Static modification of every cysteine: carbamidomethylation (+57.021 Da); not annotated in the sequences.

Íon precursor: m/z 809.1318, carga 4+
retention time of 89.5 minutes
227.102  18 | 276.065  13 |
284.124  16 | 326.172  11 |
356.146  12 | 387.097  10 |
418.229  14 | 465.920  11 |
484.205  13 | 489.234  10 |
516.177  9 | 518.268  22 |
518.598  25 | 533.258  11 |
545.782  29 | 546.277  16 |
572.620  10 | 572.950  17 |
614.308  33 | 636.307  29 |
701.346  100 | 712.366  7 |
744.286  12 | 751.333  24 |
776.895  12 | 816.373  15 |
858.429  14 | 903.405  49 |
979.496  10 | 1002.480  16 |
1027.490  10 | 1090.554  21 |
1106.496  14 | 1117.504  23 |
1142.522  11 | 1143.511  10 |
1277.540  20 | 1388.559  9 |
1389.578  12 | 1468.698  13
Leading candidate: RPRPPWNADHPVEYIQCDVSDPADAEAK, probability 90%
PTMs: only the fixed ones
Elemental formula: C140H209N41O46S
Matched intensity: 73%
Bonds covered: 13 of 27
Protein's organism: Glycine max
Order not fixed by the main ion series: R1-D9, P11-V12, I15-Q16, P22-A23, A25-K28
Fragment annotation:
* 701.346 = y7
* 903.405 = y9
* 614.308 = b10²⁺
* 545.782 = b9²⁺
* 518.598 = b13³⁺ isotope
* 751.333 = y14-NH3²⁺
* 1117.504 = y11
* 518.268 = b13³⁺
* 1090.554 = b9
* 1277.540 = y12
* 572.950 = b14³⁺ isotope
* 1002.480 = y10
* 284.124 = int(DPA)
* 816.373 = y8
* 418.229 = y4
* 858.429 = b14²⁺
* 276.065 = int(CD)
* 484.205 = int(PADAE)
* 776.895 = b13²⁺
* 326.172 = int(PVE)
* 533.258 = y5
* 489.234 = int(PVEY)
* 572.620 = b14³⁺
* 1388.559 = y13-NH3
* 712.366 = b12²⁺

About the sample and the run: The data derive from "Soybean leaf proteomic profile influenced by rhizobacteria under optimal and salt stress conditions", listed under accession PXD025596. This one is from Glycine max. Conditions of this sample: material: leaf; setting: growth chamber, vermiculite; time: 28 days after planting. Cleaved with trypsin. Instrument: Q Exactive HF.